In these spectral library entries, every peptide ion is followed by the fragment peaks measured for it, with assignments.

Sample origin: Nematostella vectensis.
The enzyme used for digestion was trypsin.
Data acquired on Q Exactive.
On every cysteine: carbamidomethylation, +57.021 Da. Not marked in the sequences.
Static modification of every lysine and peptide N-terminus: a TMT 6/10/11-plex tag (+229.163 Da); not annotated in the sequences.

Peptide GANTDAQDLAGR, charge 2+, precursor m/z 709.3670
(110.071,1696)
(112.087,1318) "immonium R-NH3"
(116.070,732)
(136.075,9243)
(138.055,683)
(140.047,4597)
(156.076,1859)
(158.092,1600) "y1-NH3"
(158.133,763)
(168.065,945)
(171.076,1160)
(175.118,7051) "y1"
(176.159,1642)
(185.055,929)
(188.159,1926)
(215.113,807) "y2-NH3"
(230.169,7666) "whole tag"
(242.113,1311)
(244.092,891)
(248.180,10000)
(286.150,1098) "y3-NH3"
(287.190,1880) "b1"
(303.176,807) "y3"
(315.129,876) "int DAQ"
(325.114,656)
(330.233,1426) "a2"
(356.191,1196)
(376.275,1655)
(388.276,1432)
(399.198,3745)
(416.229,2019)
(416.260,6597) "y4"
(445.216,869)
(472.270,916) "b3"
(545.287,1107)
(594.344,770)
(604.321,1769)
(614.305,651)
(632.318,2922)
(661.401,3008)
(687.351,1126)
(688.344,5024) "b5"
(703.344,1660)
(714.387,828)
(724.666,1129)
(730.383,4585) "y7"
(759.378,1261) "b6"
(814.401,1439)
(831.402,1041)
(845.408,671) "y8"
(887.436,953) "b7"
(888.424,2124)
(901.450,742)
(974.511,1658)
(1001.495,1827)
(1002.480,5103)
(1060.502,663) "y10"
(1115.548,874) "b9"
(1131.530,699) "y11"
(1188.561,2021)
(1242.576,2389)
(1258.597,700)
(1259.600,8237)
(1399.712,3577)
Match confidence: secure, 99%

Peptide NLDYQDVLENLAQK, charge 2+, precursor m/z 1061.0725
(100.102,360)
(110.070,252)
(136.074,324) "immonium Y"
(158.134,439)
(176.157,1743)
(188.157,1092)
(228.131,232) "int NL"
(230.167,10000) "whole tag"
(243.131,248) "int LE"
(244.090,312) "int QD"
(247.193,526)
(273.209,294)
(313.239,381)
(316.214,1041) "a1"
(344.208,4370) "b1"
(357.172,331) "int LEN"
(376.271,4902) "y1"
(407.151,275) "int DYQ"
(429.297,1302) "a2"
(457.291,2065) "b2"
(474.319,258)
(475.299,243)
(486.316,277) "y2-H2O"
(487.300,586) "y2-NH3"
(500.333,322)
(504.328,3311) "y2"
(555.289,282) "b3-NH3"
(572.316,8838) "b3"
(575.364,3167) "y3"
(688.446,1252) "y4"
(707.382,443) "a4"
(735.378,1528) "b4"
(752.404,278)
(785.461,227) "y5-NH3"
(802.487,1881) "y5"
(835.440,396) "a5"
(863.435,1243) "b5"
(931.529,1241) "y6"
(961.435,379) "b6-NH3"
(978.460,4971) "b6"
(1044.054,250)
(1044.620,1120) "y7"
(1052.566,1205) "precursor-NH3 2+"
(1077.527,1973) "b7"
(1143.679,1127) "y8"
(1190.609,944) "b8"
(1258.705,635) "y9"
(1319.652,734) "b9"
(1369.746,227) "y10-NH3"
(1386.763,282) "y10"
(1433.692,627) "b10"
(1546.771,325) "b11"
(1547.779,674)
(1549.819,444) "y11"
(1550.823,1282)
(1618.812,561)
(1665.849,503)
(1746.870,300)
(1751.933,351)
(1778.928,270)
(1892.974,246)
(1946.992,441)
(1964.010,906)
(2105.107,2971)
Match confidence: secure, 99%

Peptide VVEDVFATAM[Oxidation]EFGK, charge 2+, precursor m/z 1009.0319
(110.070,261)
(120.079,376) "immonium F"
(123.115,227)
(136.074,159)
(140.045,150)
(175.117,292)
(176.157,714)
(188.157,431)
(202.105,240)
(229.164,143)
(230.167,4744) "whole tag"
(248.178,172)
(273.209,200)
(301.240,1871) "a1"
(328.231,147)
(329.234,3010) "b1"
(345.193,155)
(376.271,1152) "y1"
(400.307,305) "a2"
(428.302,1279) "b2"
(433.291,1445) "y2"
(529.350,234) "a3"
(557.343,1008) "b3"
(580.358,1346) "y3"
(600.384,196)
(671.367,186)
(672.368,4622) "b4"
(709.398,692) "y4"
(718.878,170)
(743.440,474) "a5"
(771.435,2041) "b5"
(792.435,905) "y5-CH4SO"
(837.457,316)
(863.471,723) "y6-CH4SO"
(890.506,701) "a6"
(918.501,1418) "b6"
(934.009,997)
(964.517,1184) "y7-CH4SO"
(968.023,675)
(989.539,1205) "b7"
(1000.024,262) "precursor-H2O 2+"
(1001.514,550)
(1028.517,262) "y7"
(1035.554,1014) "y8-CH4SO"
(1072.571,278) "b8-H2O"
(1090.583,718) "b8"
(1099.550,220) "y8"
(1143.612,474) "b9-H2O"
(1161.621,277) "b9"
(1182.620,1387) "y9-CH4SO"
(1244.653,336) "b10-CH4SO"
(1246.615,163) "y9"
(1281.690,982) "y10-CH4SO"
(1373.700,327) "b11-CH4SO"
(1396.713,455) "y11-CH4SO"
(1525.755,611) "y12-CH4SO"
(1624.819,920) "y13-CH4SO"
(1688.818,153) "y13"
(1723.901,216)
(1777.898,173)
(1794.926,890)
(1858.925,222)
(1859.902,313)
(1953.047,10000)
Match confidence: secure, 99%

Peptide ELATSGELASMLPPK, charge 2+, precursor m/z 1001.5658
(104.053,477) "immonium M"
(110.071,210)
(120.080,180)
(136.075,252)
(140.047,404)
(158.135,274)
(175.118,222)
(176.159,644)
(187.071,121) "int GE"
(188.159,385)
(230.169,3486) "whole tag"
(248.180,291)
(254.149,193)
(307.104,126)
(316.199,135)
(331.216,743) "a1"
(359.211,2272) "b1"
(369.209,152)
(376.274,6011) "y1"
(395.227,135)
(412.254,179)
(413.251,703)
(444.300,465) "a2"
(472.295,1633) "b2"
(473.327,2419) "y2"
(483.310,131)
(515.336,262) "a3"
(543.332,1852) "b3"
(552.369,467) "y3-H2O"
(569.377,181)
(570.379,10000) "y3"
(600.353,210)
(616.384,178) "a4"
(626.369,199) "b4-H2O"
(644.379,1216) "b4"
(683.462,912) "y4"
(731.410,659) "b5"
(770.422,139) "b6-H2O"
(788.432,488) "b6"
(814.502,178) "y5"
(889.480,432) "a7"
(899.461,156) "b7-H2O"
(901.535,398) "y6"
(917.474,2905) "b7"
(972.570,270) "y7"
(993.060,430) "precursor-NH3 2+"
(1030.558,1553) "b8"
(1101.595,1476) "b9"
(1160.634,192) "a10"
(1170.616,941) "b10-H2O"
(1188.627,1544) "b10"
(1291.668,204) "a11"
(1301.657,904) "b11-H2O"
(1319.669,637) "b11"
(1404.758,122) "a12"
(1405.758,269)
(1415.741,179)
(1425.790,415)
(1432.749,797) "b12"
(1433.752,1707)
(1460.800,126)
(1531.838,131)
(1844.998,147)
(1846.002,442)
Match confidence: secure, 99%